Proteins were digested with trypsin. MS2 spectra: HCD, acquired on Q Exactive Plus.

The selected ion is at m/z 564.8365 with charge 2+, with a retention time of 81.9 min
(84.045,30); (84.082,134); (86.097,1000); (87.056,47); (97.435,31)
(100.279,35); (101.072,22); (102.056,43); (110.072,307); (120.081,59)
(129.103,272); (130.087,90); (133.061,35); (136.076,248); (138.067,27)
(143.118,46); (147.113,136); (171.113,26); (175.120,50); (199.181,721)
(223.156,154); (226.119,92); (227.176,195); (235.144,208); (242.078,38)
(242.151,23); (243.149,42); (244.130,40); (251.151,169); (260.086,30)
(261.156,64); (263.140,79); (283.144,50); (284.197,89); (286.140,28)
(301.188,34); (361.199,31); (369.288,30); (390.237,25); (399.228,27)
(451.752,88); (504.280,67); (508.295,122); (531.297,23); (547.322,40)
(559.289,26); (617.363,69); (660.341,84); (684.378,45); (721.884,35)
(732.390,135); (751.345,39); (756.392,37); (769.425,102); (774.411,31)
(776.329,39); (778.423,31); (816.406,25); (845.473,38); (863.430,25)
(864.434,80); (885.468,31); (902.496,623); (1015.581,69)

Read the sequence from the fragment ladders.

Neutral precursor mass: 1127.658 Da, from m/z 564.8365 at charge 2+.

y fragments, read from the C-terminus, starting with one water and one proton (19.018):
y1 147.113: +128.095 = K
y3 390.237: +243.124 = perhaps D + K, or R + S (order unknown)
y4 504.280: +114.043 = N
y5 617.363: +113.083 = L/I
y6 732.390: +115.027 = D
y7 845.473: +113.083 = L/I
y8 902.496: +57.023 = G
y9 1015.581: +113.085 = L/I
Remaining mass between the last y ion and MH+: 113.08 = L/I

Stepping through the b ions from the N-terminus, beginning from a proton (1.007):
b2 227.176: +226.169 = perhaps L/I + L/I
b3 284.197: +57.021 = G

Result: LLGLDLN{243.124}K, incomplete where a mass is shown. I and L are not distinguished.

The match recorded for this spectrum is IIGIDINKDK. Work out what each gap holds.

KD accounts for the 243.124 gap (calc. 243.122).
Its calculated mass is 1127.655 Da, and the precursor gives 1127.658.

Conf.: 0.99
Peak identities:
ion	m/z
immonium K-NH3	84.082
immonium L/I	86.097
immonium N	87.056
y1-H2O	129.103
y1-NH3	130.087
IG-CO internal	143.118
y1	147.113
IG internal	171.113
a2	199.181
b2	227.176
y2-H2O	244.130
b3	284.197
GID internal	286.140
y3	390.237
IGID internal	399.228
y8²⁺	451.752
y4	504.280
y9²⁺	508.295
y5	617.363
y6	732.390
y7	845.473
y8-NH3	885.468
y8	902.496
y9	1015.581